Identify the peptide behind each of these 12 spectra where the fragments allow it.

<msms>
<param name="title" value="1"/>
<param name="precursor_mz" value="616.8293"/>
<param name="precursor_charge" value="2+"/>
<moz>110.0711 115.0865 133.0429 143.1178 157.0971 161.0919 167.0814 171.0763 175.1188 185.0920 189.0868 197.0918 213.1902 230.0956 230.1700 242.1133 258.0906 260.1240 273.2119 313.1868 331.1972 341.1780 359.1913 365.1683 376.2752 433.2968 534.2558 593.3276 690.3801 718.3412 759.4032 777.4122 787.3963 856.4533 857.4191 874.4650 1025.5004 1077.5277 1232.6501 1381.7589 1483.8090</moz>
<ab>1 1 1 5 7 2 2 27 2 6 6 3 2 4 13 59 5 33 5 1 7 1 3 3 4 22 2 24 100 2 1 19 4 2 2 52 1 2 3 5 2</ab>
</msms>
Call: TSAVPSPC[+57.0215]GK[+229.1629]
Posterior probability: 0.99
Formula: C49[13C]4H90N13[15N]O17S
Precursor error: +0.6 ppm
Matched peaks: [(376.2752, "y1"), (433.2968, "y2"), (593.3276, "y3"), (690.3801, "y4"), (777.4122, "y5"), (874.4650, "y6"), (189.0868, "b2"), (260.1240, "b3"), (359.1913, "b4"), (759.4032, "y5-H2O"), (856.4533, "y6-H2O"), (171.0763, "b2-H2O"), (242.1133, "b3-H2O"), (341.1780, "b4-H2O"), (161.0919, "a2"), (331.1972, "a4"), (1232.6501, "precursor"), (157.0971, "internal PS-CO"), (167.0814, "internal PS-H2O"), (185.0920, "internal PS"), (230.0956, "internal PC[+57.0215]-CO"), (258.0906, "internal PC[+57.0215]"), (133.0429, "C(cam) immonium"), (230.1700, "cleaved tag")]

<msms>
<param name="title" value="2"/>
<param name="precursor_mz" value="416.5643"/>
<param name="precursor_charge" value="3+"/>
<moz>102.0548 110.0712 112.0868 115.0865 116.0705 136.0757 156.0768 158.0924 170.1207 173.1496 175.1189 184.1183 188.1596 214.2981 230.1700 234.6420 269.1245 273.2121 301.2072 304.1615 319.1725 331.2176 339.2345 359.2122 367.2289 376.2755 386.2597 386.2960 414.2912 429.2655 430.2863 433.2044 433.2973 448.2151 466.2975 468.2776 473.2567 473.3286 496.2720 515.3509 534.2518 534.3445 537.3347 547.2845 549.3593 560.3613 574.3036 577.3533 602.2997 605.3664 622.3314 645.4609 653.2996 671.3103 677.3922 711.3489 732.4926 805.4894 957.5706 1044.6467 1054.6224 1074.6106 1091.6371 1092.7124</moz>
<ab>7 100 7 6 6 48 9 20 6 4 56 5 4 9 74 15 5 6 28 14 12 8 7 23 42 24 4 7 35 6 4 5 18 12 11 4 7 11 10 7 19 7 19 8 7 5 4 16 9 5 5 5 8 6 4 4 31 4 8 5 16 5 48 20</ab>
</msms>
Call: [+229.1629]-HVAYVEGSR picked at isotope +1
Posterior probability: 0.99
Formula: C52[13C]4H88N15[15N]O16
Matched peaks: [(175.1189, "y1"), (319.1725, "y3"), (448.2151, "y4"), (547.2845, "y5"), (367.2289, "b1"), (184.1183, "b1^2+"), (466.2975, "b2"), (537.3347, "b3"), (158.0924, "y1-NH3"), (339.2345, "a1"), (102.0548, "E immonium"), (110.0712, "H immonium"), (112.0868, "R-NH3 immonium"), (136.0757, "Y immonium"), (230.1700, "cleaved tag")]

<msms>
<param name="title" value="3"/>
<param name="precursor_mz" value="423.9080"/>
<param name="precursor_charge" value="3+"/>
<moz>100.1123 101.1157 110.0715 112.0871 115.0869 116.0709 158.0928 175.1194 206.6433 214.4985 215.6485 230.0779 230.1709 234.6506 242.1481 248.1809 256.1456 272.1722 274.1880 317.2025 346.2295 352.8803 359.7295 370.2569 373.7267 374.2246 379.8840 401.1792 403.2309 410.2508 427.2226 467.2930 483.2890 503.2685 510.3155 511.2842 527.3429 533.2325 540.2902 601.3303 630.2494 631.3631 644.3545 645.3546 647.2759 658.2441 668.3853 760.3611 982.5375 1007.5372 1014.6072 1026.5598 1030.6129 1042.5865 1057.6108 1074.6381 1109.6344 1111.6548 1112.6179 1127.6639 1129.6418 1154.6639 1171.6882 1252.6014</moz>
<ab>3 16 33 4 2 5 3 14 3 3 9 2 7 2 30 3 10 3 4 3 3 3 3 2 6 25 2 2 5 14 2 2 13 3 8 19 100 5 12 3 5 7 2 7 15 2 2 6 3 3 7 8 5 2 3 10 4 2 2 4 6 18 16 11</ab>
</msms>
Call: K[+229.1629]ASDVHEVR
Posterior probability: 0.70
Close rivals: [+229.1629]-KASDVHEVR (0.10); other (0.20)
The fragments leave the site open.
Matched peaks (first sequence): [(175.1194, "y1"), (274.1880, "y2"), (403.2309, "y3"), (540.2902, "y4"), (631.3631, "b4"), (158.0928, "y1-NH3"), (206.6433, "b2-NH3^2+"), (110.0715, "H immonium"), (112.0871, "R-NH3 immonium"), (230.1709, "cleaved tag")]

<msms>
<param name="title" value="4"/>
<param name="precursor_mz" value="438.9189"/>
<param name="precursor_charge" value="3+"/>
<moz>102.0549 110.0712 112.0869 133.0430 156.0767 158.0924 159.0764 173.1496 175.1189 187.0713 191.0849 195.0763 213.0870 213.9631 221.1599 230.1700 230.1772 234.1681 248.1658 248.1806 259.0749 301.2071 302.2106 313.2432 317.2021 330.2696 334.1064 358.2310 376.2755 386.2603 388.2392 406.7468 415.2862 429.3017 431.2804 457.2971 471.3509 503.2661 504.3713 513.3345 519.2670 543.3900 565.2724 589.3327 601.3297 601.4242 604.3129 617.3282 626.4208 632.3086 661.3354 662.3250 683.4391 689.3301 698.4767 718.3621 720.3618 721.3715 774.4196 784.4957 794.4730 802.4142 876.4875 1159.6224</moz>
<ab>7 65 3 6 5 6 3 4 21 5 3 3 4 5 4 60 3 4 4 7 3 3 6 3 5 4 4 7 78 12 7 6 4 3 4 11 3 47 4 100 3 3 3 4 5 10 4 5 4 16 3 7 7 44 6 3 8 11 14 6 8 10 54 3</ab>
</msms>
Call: [+229.1629]-SADEGLHK[+229.1629]
Posterior probability: 0.99
Formula: C51[13C]8H97N13[15N]2O18
Precursor error: +0.3 ppm
Peptide ends: one end was not made by the enzyme
Matched peaks: [(376.2755, "y1"), (513.3345, "y2"), (626.4208, "y3"), (683.4391, "y4"), (406.7468, "y5^2+"), (317.2021, "b1"), (388.2392, "b2"), (503.2661, "b3"), (632.3086, "b4"), (689.3301, "b5"), (802.4142, "b6"), (794.4730, "y5-H2O"), (604.3129, "a4"), (661.3354, "a5"), (774.4196, "a6"), (159.0764, "internal AD-CO"), (187.0713, "internal AD"), (102.0549, "E immonium"), (110.0712, "H immonium"), (230.1700, "cleaved tag")]

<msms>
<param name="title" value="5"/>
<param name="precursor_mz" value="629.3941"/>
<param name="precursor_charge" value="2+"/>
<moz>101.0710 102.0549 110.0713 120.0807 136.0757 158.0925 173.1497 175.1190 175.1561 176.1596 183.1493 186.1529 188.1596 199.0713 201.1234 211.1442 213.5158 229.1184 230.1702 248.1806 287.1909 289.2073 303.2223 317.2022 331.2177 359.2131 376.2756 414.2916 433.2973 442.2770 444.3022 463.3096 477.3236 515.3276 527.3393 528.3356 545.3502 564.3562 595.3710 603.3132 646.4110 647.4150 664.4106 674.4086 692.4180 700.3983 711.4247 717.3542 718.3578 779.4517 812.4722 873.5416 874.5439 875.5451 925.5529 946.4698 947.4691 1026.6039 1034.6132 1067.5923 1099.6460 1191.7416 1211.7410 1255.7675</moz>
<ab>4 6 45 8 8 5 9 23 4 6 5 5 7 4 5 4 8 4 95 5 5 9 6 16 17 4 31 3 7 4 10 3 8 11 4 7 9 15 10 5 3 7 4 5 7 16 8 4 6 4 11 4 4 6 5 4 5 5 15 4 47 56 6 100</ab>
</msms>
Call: [+229.1629]-TLTFSTK[+229.1629] picked at isotope +2
Posterior probability: 0.90
Formula: C52[13C]8H100N10[15N]2O16
Matched peaks: [(376.2756, "y1"), (477.3236, "y2"), (564.3562, "y3"), (711.4247, "y4"), (812.4722, "y5"), (925.5529, "y6"), (331.2177, "b1"), (444.3022, "b2"), (545.3502, "b3"), (692.4180, "b4"), (779.4517, "b5"), (527.3393, "b3-H2O"), (674.4086, "b4-H2O"), (303.2223, "a1"), (1255.7675, "precursor"), (120.0807, "F immonium"), (230.1702, "cleaved tag")]

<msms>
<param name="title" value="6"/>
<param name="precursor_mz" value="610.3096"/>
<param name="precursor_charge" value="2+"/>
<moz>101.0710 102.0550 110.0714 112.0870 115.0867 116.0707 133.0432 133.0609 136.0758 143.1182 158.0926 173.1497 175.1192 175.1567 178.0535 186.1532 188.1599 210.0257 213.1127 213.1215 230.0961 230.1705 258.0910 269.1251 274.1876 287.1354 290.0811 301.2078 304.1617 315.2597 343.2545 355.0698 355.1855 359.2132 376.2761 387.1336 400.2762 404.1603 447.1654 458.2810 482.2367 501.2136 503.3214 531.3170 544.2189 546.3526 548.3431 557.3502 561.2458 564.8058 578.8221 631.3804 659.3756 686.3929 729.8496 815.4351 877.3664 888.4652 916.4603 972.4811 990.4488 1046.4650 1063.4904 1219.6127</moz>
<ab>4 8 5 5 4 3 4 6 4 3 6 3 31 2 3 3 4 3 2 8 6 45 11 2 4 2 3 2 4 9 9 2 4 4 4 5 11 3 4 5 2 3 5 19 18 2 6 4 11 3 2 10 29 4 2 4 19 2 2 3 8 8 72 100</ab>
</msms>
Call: [+229.1629]-LGMQPC[+57.0215]ER
Posterior probability: 0.99
Formula: C47[13C]4H87N14[15N]O15S2
Precursor error: -0.5 ppm
Peptide ends: one end was not made by the enzyme
Matched peaks: [(175.1192, "y1"), (304.1617, "y2"), (561.2458, "y4"), (877.3664, "y7"), (343.2545, "b1"), (400.2762, "b2"), (531.3170, "b3"), (659.3756, "b4"), (916.4603, "b6"), (158.0926, "y1-NH3"), (287.1354, "y2-NH3"), (447.1654, "y3-NH3"), (544.2189, "y4-NH3"), (315.2597, "a1"), (503.3214, "a3"), (631.3804, "a4"), (888.4652, "a6"), (1219.6127, "precursor"), (387.1336, "internal PC[+57.0215]E"), (101.0710, "Q immonium"), (102.0550, "E immonium"), (112.0870, "R-NH3 immonium"), (133.0432, "C(cam) immonium"), (230.1705, "cleaved tag")]

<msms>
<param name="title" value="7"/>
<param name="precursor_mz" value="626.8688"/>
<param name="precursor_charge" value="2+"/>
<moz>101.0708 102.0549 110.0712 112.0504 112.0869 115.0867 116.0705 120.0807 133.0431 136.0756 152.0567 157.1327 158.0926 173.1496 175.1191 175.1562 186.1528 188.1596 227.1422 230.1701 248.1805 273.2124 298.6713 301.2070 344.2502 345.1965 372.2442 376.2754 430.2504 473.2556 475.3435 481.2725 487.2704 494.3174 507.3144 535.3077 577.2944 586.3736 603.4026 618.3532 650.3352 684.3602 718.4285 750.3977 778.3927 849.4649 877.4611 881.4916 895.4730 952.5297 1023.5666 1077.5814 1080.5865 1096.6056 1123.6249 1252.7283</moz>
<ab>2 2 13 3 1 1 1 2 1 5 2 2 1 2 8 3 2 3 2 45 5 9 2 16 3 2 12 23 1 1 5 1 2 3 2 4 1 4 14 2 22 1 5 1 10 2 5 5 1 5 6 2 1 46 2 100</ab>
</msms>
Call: [+229.1629]-AAYN[+0.9840]QVK[+229.1629]
Posterior probability: 0.99
Formula: C51[13C]8H95N11[15N]2O16
Precursor error: +0.1 ppm
Matched peaks: [(376.2754, "y1"), (475.3435, "y2"), (603.4026, "y3"), (718.4285, "y4"), (881.4916, "y5"), (952.5297, "y6"), (301.2070, "b1"), (372.2442, "b2"), (535.3077, "b3"), (650.3352, "b4"), (778.3927, "b5"), (877.4611, "b6"), (586.3736, "y3-NH3"), (273.2124, "a1"), (344.2502, "a2"), (507.3144, "a3"), (750.3977, "a5"), (849.4649, "a6"), (618.3532, "precursor-NH3^2+"), (1252.7283, "precursor"), (101.0708, "Q immonium"), (136.0756, "Y immonium"), (230.1701, "cleaved tag")]

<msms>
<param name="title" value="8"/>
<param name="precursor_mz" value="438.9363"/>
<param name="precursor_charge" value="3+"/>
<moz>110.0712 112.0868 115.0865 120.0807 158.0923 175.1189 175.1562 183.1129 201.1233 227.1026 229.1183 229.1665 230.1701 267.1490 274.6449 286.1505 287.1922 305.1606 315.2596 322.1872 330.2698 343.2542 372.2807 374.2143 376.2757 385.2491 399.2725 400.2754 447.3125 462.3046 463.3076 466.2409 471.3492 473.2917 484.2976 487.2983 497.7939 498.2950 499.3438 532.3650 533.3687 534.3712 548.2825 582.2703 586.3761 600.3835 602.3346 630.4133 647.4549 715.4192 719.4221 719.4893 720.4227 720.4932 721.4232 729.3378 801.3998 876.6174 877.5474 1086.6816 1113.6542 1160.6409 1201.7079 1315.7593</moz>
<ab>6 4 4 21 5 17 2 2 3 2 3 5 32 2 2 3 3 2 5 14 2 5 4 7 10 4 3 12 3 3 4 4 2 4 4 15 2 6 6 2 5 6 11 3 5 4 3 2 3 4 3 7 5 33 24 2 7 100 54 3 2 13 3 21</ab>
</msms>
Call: LDK[+229.1629]ELLAQR
Posterior probability: 0.90
Formula: C55[13C]4H104N15[15N]O17
Precursor error: +0.1 ppm
Matched peaks: [(175.1189, "y1"), (374.2143, "y3"), (487.2983, "y4"), (600.3835, "y5"), (1086.6816, "y7"), (1201.7079, "y8"), (229.1183, "b2"), (586.3761, "b3"), (715.4192, "b4"), (158.0923, "y1-NH3"), (286.1505, "y2-NH3"), (201.1233, "a2"), (112.0868, "R-NH3 immonium"), (230.1701, "cleaved tag")]

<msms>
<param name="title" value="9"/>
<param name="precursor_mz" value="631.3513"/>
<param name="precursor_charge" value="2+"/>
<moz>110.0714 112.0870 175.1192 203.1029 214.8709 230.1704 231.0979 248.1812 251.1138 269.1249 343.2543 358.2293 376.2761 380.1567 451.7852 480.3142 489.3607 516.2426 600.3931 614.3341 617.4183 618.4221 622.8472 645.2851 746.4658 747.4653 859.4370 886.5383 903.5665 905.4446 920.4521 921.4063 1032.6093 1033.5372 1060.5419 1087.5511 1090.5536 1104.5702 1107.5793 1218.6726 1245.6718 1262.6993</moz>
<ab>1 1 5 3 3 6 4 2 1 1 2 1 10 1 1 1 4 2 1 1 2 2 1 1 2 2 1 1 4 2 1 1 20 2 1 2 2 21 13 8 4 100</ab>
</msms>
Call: TEEREQIK[+229.1629]
Posterior probability: 0.90
Formula: C50[13C]4H93N14[15N]O19
Precursor error: +0.3 ppm
Matched peaks: [(376.2761, "y1"), (489.3607, "y2"), (617.4183, "y3"), (746.4658, "y4"), (451.7852, "y5^2+"), (231.0979, "b2"), (516.2426, "b4"), (645.2851, "b5"), (600.3931, "y3-NH3"), (203.1029, "a2"), (112.0870, "R-NH3 immonium"), (230.1704, "cleaved tag")]

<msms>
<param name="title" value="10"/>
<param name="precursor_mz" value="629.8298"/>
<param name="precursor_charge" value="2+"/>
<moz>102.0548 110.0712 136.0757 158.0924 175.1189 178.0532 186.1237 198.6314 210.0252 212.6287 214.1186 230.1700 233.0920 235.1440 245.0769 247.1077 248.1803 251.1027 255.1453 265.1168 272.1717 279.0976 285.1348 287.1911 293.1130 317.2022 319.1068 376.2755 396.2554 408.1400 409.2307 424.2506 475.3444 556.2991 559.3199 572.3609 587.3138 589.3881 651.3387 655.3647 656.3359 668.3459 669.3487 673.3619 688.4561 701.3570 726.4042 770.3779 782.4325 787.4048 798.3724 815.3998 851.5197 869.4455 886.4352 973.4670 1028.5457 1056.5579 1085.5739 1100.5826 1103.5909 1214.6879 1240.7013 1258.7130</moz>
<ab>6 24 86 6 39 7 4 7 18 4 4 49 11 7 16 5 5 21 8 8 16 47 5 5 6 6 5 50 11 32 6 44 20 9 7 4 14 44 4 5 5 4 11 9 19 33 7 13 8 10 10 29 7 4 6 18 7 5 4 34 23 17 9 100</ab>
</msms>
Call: YDEYVNVK[+229.1629]
Posterior probability: 0.99
Formula: C55[13C]4H88N11[15N]O18
Precursor error: +0.5 ppm
Matched peaks: [(376.2755, "y1"), (475.3444, "y2"), (589.3881, "y3"), (688.4561, "y4"), (851.5197, "y5"), (279.0976, "b2"), (408.1400, "b3"), (572.3609, "y3-NH3"), (251.1027, "a2"), (102.0548, "E immonium"), (136.0757, "Y immonium"), (230.1700, "cleaved tag")]

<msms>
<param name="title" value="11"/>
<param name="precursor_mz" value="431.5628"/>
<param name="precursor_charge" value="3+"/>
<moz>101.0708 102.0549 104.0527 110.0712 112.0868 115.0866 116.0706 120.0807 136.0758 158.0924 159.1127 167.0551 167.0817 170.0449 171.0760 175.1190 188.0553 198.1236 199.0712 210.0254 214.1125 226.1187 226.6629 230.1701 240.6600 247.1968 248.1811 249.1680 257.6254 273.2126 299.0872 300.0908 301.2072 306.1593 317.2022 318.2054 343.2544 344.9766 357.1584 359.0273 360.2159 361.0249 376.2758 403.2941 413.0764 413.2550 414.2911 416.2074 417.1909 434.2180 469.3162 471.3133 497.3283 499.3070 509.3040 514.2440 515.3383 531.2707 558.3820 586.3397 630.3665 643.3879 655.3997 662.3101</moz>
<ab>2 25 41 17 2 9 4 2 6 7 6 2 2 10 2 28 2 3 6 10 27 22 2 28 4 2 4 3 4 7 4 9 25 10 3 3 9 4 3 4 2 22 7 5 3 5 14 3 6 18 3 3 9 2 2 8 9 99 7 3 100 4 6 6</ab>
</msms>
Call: [+229.1629]-ALTDMPQMR picked at isotope +1
Posterior probability: 0.99
Formula: C51[13C]4H95N14[15N]O16S2
Matched peaks: [(175.1190, "y1"), (306.1593, "y2"), (434.2180, "y3"), (531.2707, "y4"), (662.3101, "y5"), (301.2072, "b1"), (414.2911, "b2"), (515.3383, "b3"), (630.3665, "b4"), (158.0924, "y1-NH3"), (416.2074, "y3-H2O"), (417.1909, "y3-NH3"), (514.2440, "y4-NH3"), (257.6254, "y4-NH3^2+"), (497.3283, "b3-H2O"), (273.2126, "a1"), (198.1236, "internal PQ-CO"), (226.1187, "internal PQ"), (357.1584, "internal MPQ"), (101.0708, "Q immonium"), (104.0527, "M immonium"), (112.0868, "R-NH3 immonium"), (230.1701, "cleaved tag")]

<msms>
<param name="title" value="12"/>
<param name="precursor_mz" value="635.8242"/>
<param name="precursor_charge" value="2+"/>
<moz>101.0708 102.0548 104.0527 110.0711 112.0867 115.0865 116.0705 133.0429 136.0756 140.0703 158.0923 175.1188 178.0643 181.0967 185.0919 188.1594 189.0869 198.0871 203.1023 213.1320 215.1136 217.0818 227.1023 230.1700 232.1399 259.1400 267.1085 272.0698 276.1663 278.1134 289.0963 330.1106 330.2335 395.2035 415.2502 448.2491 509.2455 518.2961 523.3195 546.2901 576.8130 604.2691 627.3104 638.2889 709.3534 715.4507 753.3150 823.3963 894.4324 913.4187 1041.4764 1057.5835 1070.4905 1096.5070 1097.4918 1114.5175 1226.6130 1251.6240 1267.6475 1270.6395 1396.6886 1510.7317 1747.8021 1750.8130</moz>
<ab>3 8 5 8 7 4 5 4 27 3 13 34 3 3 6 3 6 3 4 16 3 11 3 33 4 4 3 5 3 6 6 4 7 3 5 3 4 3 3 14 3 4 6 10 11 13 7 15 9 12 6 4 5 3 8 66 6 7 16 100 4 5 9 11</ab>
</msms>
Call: [+229.1629]-QGMYNATTR
Posterior probability: 0.99
Formula: C50[13C]4H88N15[15N]O17S
Precursor error: -0.0 ppm
Peptide ends: one end was not made by the enzyme
Matched peaks: [(175.1188, "y1"), (276.1663, "y2"), (448.2491, "y4"), (913.4187, "y8"), (415.2502, "b2"), (546.2901, "b3"), (709.3534, "b4"), (823.3963, "b5"), (894.4324, "b6"), (158.0923, "y1-NH3"), (259.1400, "y2-NH3"), (330.2335, "a1"), (518.2961, "a3"), (627.3104, "precursor-NH3^2+"), (1270.6395, "precursor"), (101.0708, "Q immonium"), (104.0527, "M immonium"), (112.0867, "R-NH3 immonium"), (136.0756, "Y immonium"), (230.1700, "cleaved tag")]

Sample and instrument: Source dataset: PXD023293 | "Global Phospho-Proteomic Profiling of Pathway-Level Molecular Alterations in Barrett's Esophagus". The origin of the sample is Homo sapiens. Proteins were proteolysed with trypsin. The measurements were made on Q Exactive HF-X. Peaks come from MaxQuant's processed lists, in which most multiply charged fragments are given as 1+.